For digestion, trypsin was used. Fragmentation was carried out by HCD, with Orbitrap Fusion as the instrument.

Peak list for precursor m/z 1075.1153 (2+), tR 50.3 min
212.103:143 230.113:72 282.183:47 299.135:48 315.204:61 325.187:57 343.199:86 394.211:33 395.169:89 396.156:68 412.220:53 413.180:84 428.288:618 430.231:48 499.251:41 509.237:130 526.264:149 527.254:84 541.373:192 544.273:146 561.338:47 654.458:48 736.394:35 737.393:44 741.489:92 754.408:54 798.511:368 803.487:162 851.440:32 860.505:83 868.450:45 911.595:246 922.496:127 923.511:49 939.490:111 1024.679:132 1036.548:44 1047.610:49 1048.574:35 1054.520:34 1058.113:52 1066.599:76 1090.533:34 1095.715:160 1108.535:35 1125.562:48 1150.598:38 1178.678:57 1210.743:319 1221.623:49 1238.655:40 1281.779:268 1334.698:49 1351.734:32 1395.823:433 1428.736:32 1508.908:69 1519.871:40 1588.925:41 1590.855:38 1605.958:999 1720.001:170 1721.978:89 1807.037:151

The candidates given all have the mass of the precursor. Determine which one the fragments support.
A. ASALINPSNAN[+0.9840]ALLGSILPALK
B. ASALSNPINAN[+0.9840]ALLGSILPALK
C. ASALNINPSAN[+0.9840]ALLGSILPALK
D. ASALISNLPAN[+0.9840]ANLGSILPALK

Option: B; peptide: ASALSNPINAN[+0.9840]ALLGSILPALK. Series b and y, matched ions: 21 for A, 27 for B, 19 for C and 11 for D.

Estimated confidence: high, 99%
Interpreted peaks:
428.29: y4
541.37: y5
654.46: y6
741.49: y7
798.51: y8
911.60: y9
1024.68: y10
1095.72: y11
1210.74: y12
1281.78: y13
1395.82: y14
1508.91: y15
1605.96: y16
803.49: y16(2+)
1720.00: y17
860.51: y17(2+)
1807.04: y18
230.11: b3
343.20: b4
430.23: b5
544.27: b6
754.41: b8
868.45: b9
939.49: b10
1054.52: b11
1125.56: b12
1351.73: b14
1588.93: y16-17
212.10: b3-18
325.19: b4-18
412.22: b5-18
526.26: b6-18
736.39: b8-18
1108.54: b12-17
1221.62: b13-17
1334.70: b14-17
1590.86: b17-18
315.20: a4
1066.60: parent-17(2+)
282.18: internal LPA
299.14: internal SNP